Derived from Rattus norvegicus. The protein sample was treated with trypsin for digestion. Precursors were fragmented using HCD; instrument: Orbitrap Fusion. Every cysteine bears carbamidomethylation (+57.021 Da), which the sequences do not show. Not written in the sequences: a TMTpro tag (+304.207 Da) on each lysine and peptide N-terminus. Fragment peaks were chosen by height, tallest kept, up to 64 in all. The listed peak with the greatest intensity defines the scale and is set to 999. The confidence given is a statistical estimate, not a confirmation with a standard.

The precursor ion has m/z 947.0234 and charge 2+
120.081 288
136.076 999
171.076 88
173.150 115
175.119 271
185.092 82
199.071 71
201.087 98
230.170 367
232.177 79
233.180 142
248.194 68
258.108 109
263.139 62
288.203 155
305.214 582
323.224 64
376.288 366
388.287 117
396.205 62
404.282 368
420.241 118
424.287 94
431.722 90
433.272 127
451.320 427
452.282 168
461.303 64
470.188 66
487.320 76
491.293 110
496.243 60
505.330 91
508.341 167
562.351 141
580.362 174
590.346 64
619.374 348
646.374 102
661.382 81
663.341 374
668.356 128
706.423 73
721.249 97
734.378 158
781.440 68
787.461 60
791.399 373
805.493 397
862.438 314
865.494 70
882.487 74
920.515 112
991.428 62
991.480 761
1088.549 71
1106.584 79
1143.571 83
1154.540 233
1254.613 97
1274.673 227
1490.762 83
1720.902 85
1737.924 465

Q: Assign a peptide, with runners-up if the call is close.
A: VTNPAGEDVASIFLR (confidence 99%)

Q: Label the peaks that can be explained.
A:
mz,ion
175.119,y1 +R
288.203,y2 +L
706.423,y6
805.493,y7 +V
920.515,y8 +D
1106.584,y10 +GE
1274.673,y12 +PA
404.282,b1 +V
505.330,b2 +T
619.374,b3 +N
787.461,b5 +PA
1088.549,b8 +GED
487.320,b2-H2O
376.288,a1
258.108,int. AGE
470.188,int. PAGED
120.081,imm. F
305.214,intact tag